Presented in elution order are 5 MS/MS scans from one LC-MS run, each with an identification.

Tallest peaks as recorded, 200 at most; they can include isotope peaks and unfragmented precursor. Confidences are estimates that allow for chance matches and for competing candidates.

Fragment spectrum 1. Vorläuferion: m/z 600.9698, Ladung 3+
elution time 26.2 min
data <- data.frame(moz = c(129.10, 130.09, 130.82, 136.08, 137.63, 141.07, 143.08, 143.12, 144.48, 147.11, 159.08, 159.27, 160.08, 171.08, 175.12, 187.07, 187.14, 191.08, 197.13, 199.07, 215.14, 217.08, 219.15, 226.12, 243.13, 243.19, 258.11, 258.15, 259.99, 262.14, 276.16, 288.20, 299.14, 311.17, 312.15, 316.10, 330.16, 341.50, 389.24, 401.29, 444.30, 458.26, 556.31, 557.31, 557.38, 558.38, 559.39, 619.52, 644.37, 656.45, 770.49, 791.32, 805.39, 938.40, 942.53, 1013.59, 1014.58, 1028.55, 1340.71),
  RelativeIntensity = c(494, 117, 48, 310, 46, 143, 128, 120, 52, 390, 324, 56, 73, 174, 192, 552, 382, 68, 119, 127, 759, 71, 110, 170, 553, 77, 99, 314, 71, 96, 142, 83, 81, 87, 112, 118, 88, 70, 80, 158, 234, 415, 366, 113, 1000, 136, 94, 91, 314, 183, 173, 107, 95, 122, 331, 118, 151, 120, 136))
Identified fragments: 147.11 y1, 276.16 y2, 389.24 y3, 1028.55 y8, 1340.71 y11, 243.13 b2, 330.16 b3, 129.10 y1-H2O, 130.09 y1-NH3, 258.15 y2-H2O, 312.15 b3-H2O, 215.14 a2
Best hit: IESMPQSHFNQIIEK (98%)
PTMs: none | Theoretical neutral mass: 1799.8876 Da | Intensity explained: 29% | Residues whose order the peaks leave open: I1-E2, P5-S7, H8-I12
Looks chimeric with: GEAGDNVGVLLR, 2+, precursor 600.32. Ions: 175.12 y1, 187.07 b2, 258.11 b3, 288.20 y2, 401.29 y3, 557.38 y5, 656.45 y6, 770.49 y7, 942.53 y9

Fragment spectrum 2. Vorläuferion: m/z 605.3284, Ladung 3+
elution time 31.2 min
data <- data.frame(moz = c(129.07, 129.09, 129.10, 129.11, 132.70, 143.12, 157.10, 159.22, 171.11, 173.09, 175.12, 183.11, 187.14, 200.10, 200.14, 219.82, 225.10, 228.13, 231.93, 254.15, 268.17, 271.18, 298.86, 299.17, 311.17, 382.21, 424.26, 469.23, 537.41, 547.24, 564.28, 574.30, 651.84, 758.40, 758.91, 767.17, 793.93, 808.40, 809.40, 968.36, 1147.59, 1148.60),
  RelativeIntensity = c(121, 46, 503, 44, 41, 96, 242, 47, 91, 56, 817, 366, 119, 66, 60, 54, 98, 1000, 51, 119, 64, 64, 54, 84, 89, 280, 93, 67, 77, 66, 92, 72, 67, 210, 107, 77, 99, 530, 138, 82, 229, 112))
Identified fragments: 175.12 y1, 564.28 y4, 808.40 y6, 758.40 y12^2+, 793.93 y13^2+, 129.07 b2, 228.13 b3, 299.17 b4, 1147.59 y9-NH3, 574.30 y9-NH3^2+, 382.21 b5-H2O, 200.14 a3, 271.18 a4, 129.10 int(GV-CO), 143.12 int(VA-CO), 157.10 int(GV), 171.11 int(VA), 173.09 int(AT), 225.10 int(HS), 758.91 y12^2+ isotope, 809.40 y6 isotope
Best hit: AGVATIHSLRPFPYER (90%)
PTMs: none | Theoretical neutral mass: 1812.9635 Da | Intensity explained: 73% | Residues whose order the peaks leave open: A1-G2, T5-R10, P11-F12, P13-E15

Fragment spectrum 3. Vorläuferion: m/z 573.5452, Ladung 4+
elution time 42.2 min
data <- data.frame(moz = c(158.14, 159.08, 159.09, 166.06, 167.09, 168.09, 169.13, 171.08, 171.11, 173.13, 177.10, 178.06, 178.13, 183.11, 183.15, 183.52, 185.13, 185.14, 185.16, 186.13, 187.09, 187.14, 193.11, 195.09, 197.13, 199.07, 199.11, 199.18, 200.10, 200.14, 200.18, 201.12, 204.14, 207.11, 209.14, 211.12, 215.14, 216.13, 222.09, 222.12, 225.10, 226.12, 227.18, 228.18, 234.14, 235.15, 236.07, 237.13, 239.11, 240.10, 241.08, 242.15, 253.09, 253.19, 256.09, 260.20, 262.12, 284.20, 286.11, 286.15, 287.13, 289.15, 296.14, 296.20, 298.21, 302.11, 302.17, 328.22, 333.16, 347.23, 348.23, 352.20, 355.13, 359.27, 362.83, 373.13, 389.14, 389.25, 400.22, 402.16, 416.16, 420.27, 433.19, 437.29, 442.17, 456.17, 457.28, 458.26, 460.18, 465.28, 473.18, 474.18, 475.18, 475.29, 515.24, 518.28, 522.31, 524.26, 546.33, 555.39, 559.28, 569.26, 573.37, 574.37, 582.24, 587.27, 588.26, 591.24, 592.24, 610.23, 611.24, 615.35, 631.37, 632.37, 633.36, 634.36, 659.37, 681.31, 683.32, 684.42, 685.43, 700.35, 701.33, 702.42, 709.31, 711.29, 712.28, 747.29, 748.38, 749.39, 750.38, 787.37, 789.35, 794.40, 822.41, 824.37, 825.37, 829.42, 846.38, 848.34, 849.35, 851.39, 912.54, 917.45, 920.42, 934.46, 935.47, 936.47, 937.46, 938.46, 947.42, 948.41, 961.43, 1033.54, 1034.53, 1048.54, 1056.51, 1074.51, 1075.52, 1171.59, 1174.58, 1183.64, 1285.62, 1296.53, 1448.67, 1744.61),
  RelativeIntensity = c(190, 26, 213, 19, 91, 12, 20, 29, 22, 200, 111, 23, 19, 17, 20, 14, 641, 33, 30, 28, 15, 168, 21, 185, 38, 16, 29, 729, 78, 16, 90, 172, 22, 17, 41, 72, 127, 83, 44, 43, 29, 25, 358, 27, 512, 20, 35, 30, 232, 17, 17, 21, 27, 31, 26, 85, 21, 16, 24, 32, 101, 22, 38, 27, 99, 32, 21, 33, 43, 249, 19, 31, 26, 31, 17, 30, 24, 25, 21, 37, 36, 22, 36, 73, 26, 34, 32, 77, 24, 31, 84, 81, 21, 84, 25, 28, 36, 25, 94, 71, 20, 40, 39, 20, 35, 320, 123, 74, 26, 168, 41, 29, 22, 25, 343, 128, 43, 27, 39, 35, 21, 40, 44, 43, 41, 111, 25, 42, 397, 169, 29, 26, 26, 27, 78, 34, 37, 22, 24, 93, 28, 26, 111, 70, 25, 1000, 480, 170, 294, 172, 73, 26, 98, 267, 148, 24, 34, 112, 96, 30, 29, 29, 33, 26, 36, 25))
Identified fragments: 234.14 y2, 347.23 y3, 475.29 y4, 546.33 y5, 633.36 y6, 748.38 y7, 934.46 y8, 1033.54 y9, 1285.62 y11, 1448.67 y12, 185.13 b2, 298.21 b3, 216.13 y2-H2O, 457.28 y4-H2O, 458.26 y4-NH3, 615.35 y6-H2O, 287.13 int(SAQ), 296.14 int(THG), 328.22 int(LIT), 352.20 int(ITH), 400.22 int(SAQL), 402.16 int(DSAQ), 416.16 int(HYD), 460.18 int(WDSA), 465.28 int(LITH), 473.18 int(GHYD), 159.09 imm(W), 186.13 b2 isotope, 235.15 y2 isotope, 348.23 y3 isotope, 634.36 y6 isotope, 749.39 y7 isotope, 935.47 y8 isotope, 936.47 y8 2nd isotope
Best hit: AILITHGHYDHVWDSAQLSK (99%)
PTMs: none | Theoretical neutral mass: 2290.1495 Da | Intensity explained: 41% | Residues whose order the peaks leave open: A1-I2, I4-H8, D10-H11, S19-K20

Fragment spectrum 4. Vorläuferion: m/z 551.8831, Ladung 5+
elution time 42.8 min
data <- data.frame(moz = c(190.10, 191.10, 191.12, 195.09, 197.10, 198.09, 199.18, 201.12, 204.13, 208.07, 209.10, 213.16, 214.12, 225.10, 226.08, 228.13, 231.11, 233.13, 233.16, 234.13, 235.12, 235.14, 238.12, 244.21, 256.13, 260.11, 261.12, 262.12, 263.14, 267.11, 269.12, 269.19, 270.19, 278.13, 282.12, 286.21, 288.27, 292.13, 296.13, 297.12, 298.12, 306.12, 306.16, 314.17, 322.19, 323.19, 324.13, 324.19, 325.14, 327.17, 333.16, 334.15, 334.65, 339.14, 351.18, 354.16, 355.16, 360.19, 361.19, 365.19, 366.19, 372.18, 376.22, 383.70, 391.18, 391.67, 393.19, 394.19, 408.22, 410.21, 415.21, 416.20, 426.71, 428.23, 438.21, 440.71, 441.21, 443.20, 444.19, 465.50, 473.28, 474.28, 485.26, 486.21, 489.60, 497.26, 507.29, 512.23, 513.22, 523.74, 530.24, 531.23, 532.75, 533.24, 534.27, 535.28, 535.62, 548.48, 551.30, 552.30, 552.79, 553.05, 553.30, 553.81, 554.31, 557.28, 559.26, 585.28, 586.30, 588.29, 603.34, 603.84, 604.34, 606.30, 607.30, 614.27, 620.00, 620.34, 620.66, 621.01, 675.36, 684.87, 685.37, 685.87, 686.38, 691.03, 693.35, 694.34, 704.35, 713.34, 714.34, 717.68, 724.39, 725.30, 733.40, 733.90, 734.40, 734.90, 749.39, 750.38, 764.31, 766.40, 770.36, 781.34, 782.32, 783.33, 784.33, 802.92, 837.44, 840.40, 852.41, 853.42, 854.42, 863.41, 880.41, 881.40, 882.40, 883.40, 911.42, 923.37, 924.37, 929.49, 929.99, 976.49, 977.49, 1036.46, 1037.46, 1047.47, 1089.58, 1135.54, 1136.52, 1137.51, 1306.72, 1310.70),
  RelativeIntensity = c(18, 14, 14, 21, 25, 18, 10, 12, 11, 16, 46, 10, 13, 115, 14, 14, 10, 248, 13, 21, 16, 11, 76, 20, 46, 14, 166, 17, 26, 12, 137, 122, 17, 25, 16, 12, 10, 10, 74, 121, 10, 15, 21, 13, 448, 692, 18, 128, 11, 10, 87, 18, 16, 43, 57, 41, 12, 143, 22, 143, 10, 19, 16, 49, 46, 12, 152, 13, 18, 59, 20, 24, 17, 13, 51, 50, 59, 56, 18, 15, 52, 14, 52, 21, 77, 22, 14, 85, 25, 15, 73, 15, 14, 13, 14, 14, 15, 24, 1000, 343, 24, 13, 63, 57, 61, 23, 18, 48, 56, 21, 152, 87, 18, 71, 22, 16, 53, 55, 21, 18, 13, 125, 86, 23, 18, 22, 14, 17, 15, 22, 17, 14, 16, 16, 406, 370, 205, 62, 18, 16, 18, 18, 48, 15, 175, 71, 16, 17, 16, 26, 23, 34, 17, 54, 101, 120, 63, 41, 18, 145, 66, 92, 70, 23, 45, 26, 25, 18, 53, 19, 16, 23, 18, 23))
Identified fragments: 603.34 y5, 766.40 y6, 383.70 y6^2+, 497.26 y8^2+, 684.87 y11^2+, 733.40 y12^2+, 837.44 y14^2+, 929.49 y16^2+, 620.00 y16^3+, 691.03 y19^3+, 694.34 b15^2+, 588.29 b18^3+, 428.23 y3-NH3, 485.26 y4-NH3, 586.30 y5-NH3, 863.41 y7-NH3, 976.49 y8-NH3, 1089.58 y9-NH3, 724.39 y12-H2O^2+, 225.10 b3-H2O, 226.08 b3-NH3, 296.13 b4-H2O, 297.12 b4-NH3, 443.20 b5-H2O, 444.19 b5-NH3, 530.24 b6-H2O, 334.15 b7-H2O^2+, 725.30 b8-NH3, 781.34 b9-H2O, 782.32 b9-NH3, 391.18 b9-H2O^2+, 391.67 b9-NH3^2+, 880.41 b10-H2O, 881.40 b10-NH3, 440.71 b10-H2O^2+, 532.75 b12-H2O^2+, 533.24 b12-NH3^2+, 1135.54 b13-H2O, 1136.52 b13-NH3, 548.48 precursor-NH3^5+, 214.12 int(GGV), 238.12 int(PSA-H2O), 256.13 int(PSA), 282.12 int(SHG), 333.16 int(GGAF), 339.14 int(SHGG), 351.18 int(HGGV), 360.19 int(PYV), 376.22 int(YVL), 393.19 int(PSAH), 473.28 int(PYVL), 298.12 b4-NH3 isotope, 334.65 b7-H2O^2+ isotope, 361.19 int(PYV) isotope, 394.19 int(PSAH) isotope, 474.28 int(PYVL) isotope, 531.23 b6-H2O isotope, 604.34 y5 isotope, 685.37 y11^2+ isotope, 685.87 y11^2+ 2nd isotope, 686.38 y11^2+ 3rd isotope, 733.90 y12^2+ isotope, 734.40 y12^2+ 2nd isotope, 734.90 y12^2+ 3rd isotope, 783.33 b9-NH3 isotope, 784.33 b9-NH3 2nd isotope, 882.40 b10-NH3 isotope, 883.40 b10-NH3 2nd isotope, 929.99 y16^2+ isotope
Best hit: QGGAFSHGGVPSAHPYVLLNYTGNRR (90%)
PTMs: none | Theoretical neutral mass: 2754.3739 Da | Intensity explained: 42% | Residues whose order the peaks leave open: Q1-H7, G8-V10, P11-S12, A13-H14, Y16-L18, L19-N20, T22-R26

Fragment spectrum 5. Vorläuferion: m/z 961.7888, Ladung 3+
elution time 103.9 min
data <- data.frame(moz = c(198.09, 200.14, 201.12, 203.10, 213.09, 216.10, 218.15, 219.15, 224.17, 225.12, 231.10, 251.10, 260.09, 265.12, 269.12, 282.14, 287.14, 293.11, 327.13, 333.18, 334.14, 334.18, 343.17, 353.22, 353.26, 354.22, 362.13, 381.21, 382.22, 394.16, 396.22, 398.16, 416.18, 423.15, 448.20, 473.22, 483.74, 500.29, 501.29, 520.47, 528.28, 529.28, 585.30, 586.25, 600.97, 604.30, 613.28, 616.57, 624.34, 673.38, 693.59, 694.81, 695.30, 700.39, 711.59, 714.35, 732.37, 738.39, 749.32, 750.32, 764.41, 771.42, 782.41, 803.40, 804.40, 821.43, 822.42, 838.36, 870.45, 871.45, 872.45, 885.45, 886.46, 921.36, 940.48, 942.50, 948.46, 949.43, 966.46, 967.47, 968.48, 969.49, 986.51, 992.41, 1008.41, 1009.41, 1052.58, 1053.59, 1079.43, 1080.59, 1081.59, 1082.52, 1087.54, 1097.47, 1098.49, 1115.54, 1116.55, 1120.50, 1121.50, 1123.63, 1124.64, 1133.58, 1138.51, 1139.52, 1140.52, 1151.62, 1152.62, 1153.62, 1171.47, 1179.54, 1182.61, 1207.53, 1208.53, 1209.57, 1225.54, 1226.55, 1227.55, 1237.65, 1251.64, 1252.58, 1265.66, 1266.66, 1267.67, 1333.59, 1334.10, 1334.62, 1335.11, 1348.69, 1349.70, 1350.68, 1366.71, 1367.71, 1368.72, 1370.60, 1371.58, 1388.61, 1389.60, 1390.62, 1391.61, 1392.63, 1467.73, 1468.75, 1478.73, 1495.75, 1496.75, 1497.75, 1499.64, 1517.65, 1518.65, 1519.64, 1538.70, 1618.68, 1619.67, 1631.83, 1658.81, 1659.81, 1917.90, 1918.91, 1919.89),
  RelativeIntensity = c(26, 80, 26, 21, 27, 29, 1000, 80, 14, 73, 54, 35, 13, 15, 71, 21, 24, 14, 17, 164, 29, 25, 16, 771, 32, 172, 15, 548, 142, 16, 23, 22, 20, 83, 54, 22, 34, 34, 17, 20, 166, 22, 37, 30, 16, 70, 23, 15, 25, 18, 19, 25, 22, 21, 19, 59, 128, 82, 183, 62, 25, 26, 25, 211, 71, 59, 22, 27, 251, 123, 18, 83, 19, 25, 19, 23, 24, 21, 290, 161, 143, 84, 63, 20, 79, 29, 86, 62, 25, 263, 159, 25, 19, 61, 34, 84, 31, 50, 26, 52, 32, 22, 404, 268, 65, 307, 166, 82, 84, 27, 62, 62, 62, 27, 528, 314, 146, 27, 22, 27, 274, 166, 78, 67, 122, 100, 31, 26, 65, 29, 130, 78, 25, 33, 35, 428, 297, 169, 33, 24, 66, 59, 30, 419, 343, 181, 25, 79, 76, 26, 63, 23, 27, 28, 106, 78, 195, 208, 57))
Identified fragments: 218.15 y2, 333.18 y3, 448.20 y4, 604.30 y5, 732.37 y6, 803.40 y7, 966.46 y8, 483.74 y8^2+, 1138.51 y10, 1225.54 y11, 613.28 y11^2+, 1388.61 y12, 694.81 y12^2+, 1517.65 y13, 225.12 b2, 282.14 b3, 381.21 b4, 528.28 b5, 585.30 b6, 714.35 b7, 870.45 b8, 1080.59 b10, 1151.62 b11, 1265.66 b12, 1366.71 b13, 1495.75 b14, 1658.81 b15, 1917.90 b18, 1333.59 b24^2+, 200.14 y2-H2O, 201.12 y2-NH3, 949.43 y8-NH3, 1120.50 y10-H2O, 1207.53 y11-H2O, 1370.60 y12-H2O, 1371.58 y12-NH3, 1499.64 y13-H2O, 265.12 b3-NH3, 1348.69 b13-H2O, 1349.70 b13-NH3, 1478.73 b14-NH3, 1209.57 b22-H2O^2+, 353.22 a4, 500.29 a5, 1052.58 a10, 1123.63 a11, 198.09 int(NT-H2O), 203.10 int(TE-CO), 213.09 int(TE-H2O), 216.10 int(NT), 231.10 int(TE), 251.10 int(YS), 260.09 int(SGD), 269.12 int(ANT-H2O), 287.14 int(ANT), 293.11 int(EY), 334.14 int(FGE), 396.22 int(PIAN), 416.18 int(ANTE), 423.15 int(YSGD), 219.15 y2 isotope, 334.18 y3 isotope, 354.22 a4 isotope, 382.22 b4 isotope, 501.29 a5 isotope, 529.28 b5 isotope, 804.40 y7 isotope, 871.45 b8 isotope, 967.47 y8 isotope, 968.48 y8 2nd isotope, 969.49 y8 3rd isotope, 1053.59 a10 isotope, 1081.59 b10 isotope, 1121.50 y10-H2O isotope, 1124.64 a11 isotope, 1139.52 y10 isotope, 1140.52 y10 2nd isotope, 1152.62 b11 isotope, 1153.62 b11 2nd isotope, 1208.53 y11-H2O isotope, 1226.55 y11 isotope, 1227.55 y11 2nd isotope, 1266.66 b12 isotope, 1267.67 b12 2nd isotope, 1334.10 b24^2+ isotope, 1334.62 b24^2+ 2nd isotope, 1335.11 b24^2+ 3rd isotope, 1367.71 b13 isotope, 1368.72 b13 2nd isotope, 1389.60 y12 isotope, 1496.75 b14 isotope, 1497.75 b14 2nd isotope, 1518.65 y13 isotope, 1659.81 b15 isotope, 1918.91 b18 isotope
Best hit: [Gln->pyro-Glu]-QLGVFGERPIANTEYSGDYAQRDDAK (99%)
PTMs: cyclisation to pyroglutamate on the N-terminus | Theoretical neutral mass: 2882.3471 Da | Intensity explained: 84% | Protein's organism: Helicobacter pylori | Residues whose order the peaks leave open: Q1-L2, P9-I10, G17-D18, A25-K26

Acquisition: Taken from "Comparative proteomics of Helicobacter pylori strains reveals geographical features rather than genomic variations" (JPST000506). Sample conditions: organism: Helicobacter pylori. The enzyme used for digestion was trypsin.